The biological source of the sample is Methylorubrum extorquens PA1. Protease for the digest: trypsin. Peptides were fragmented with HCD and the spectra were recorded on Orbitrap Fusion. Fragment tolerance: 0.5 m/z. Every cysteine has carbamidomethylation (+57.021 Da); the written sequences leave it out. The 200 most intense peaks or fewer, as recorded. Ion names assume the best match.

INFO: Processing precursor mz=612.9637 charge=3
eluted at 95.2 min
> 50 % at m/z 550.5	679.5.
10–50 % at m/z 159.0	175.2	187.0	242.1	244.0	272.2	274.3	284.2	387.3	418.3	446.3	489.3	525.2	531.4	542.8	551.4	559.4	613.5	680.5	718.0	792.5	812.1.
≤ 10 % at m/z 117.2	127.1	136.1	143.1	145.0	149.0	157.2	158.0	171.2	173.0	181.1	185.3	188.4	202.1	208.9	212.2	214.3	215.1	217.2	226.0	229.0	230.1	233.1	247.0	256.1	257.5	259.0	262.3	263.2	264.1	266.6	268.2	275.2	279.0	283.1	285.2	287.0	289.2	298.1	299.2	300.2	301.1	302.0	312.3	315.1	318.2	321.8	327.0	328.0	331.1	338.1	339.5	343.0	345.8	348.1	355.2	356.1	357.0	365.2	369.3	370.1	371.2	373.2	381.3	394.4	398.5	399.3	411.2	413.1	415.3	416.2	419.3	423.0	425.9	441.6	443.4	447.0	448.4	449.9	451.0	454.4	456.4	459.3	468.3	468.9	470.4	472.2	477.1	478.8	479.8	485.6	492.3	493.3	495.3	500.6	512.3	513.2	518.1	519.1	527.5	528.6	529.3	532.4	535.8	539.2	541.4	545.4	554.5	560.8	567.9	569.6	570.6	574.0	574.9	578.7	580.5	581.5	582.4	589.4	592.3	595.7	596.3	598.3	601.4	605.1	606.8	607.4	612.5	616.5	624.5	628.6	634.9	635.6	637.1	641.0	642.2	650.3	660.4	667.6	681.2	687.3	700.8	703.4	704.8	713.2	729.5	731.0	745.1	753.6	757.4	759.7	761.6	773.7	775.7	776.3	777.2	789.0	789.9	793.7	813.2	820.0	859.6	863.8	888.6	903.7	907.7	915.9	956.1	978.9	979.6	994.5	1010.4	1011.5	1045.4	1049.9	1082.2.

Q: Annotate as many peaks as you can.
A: 136.1 = Y immonium | 157.2 = y1-18 | 159.0 = W immonium | 175.2 = y1 | 242.1 = b3-18 | 274.3 = y2 | 387.3 = y3 | 446.3 = b4 | 550.5 = y4 | 551.4 = y4+i | 559.4 = b5 | 679.5 = y5 | 680.5 = y5+i | 792.5 = y6

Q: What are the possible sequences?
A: GSDWLGDQDAIEYLVR
How sure: 0.99
Alternatives: n/a

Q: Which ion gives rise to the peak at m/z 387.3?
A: That peak, m/z 387.3, is y3: the last 3 residues (LVR), charge 1+.

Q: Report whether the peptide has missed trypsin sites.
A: None were missed.

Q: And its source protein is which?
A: Succinate dehydrogenase flavoprotein subunit (sdhA, Q84FZ3), residues 87 to 102; it is shared, with other genes numbering 1.

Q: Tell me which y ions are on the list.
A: y1, y2, y3, y4, y5 and y6.